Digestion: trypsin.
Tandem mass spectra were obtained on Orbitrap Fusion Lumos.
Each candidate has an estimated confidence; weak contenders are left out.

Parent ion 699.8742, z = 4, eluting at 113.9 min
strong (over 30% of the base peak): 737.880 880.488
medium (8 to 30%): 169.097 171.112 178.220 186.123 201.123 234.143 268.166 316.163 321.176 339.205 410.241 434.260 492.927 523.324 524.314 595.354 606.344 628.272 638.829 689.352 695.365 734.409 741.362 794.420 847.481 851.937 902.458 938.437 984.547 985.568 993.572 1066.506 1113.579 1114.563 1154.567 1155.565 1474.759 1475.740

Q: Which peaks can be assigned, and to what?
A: 234.143: y(2), 321.176: y(3), 434.260: y(4), 606.344: y(6), 734.409: y(7), 847.481: y(8), 984.547: y(9), 1113.579: y(10), 638.829: y(11)(2+), 689.352: y(12)(2+), 1474.759: y(13), 737.880: y(13)(2+), 794.420: y(14)(2+), 851.937: y(15)(2+), 902.458: y(16)(2+), 186.123: b(2), 524.314: b(6), 595.354: b(7), 880.488: b(10), 993.572: b(11), 169.097: b(2)-17, 695.365: precursor-18(4+), 171.112: int(AV), 201.123: int(LS), 268.166: int(PAV), 410.241: int(PAVAA), 523.324: int(PAVAAL), 628.272: int(PTYEH)

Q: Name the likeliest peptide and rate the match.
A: GKPAVAALGDLTDLPTYEHIQTALSSK [99%]

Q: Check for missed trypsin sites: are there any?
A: Missed cleavages: none.